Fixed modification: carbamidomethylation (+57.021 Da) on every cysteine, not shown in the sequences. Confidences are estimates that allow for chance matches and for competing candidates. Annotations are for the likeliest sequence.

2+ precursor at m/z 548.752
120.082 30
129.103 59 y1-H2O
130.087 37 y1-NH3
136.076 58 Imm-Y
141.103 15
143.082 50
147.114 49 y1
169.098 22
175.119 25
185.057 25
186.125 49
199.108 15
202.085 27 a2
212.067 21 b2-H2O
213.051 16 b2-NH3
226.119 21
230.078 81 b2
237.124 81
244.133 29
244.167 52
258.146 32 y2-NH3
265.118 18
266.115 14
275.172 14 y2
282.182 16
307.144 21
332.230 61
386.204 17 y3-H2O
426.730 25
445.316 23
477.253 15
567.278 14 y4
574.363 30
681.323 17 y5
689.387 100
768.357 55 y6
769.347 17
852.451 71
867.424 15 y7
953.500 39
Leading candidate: DNVSNYEQK
Conf.: 99%
Competing matches: none found
Modifications: none
Formula: C45H69N13O19
Measured neutral mass: 1095.489 Da

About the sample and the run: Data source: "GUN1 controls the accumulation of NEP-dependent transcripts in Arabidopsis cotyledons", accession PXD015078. Sample origin: Arabidopsis thaliana. Recorded for this sample: strain: Col-0; genotype: wild type; material: seedlings (cotyledons); treatment: lincomycin; time: 6 days after sowing; extract: soluble protein fraction. Digestion protease: trypsin. MS instrument: Q Exactive.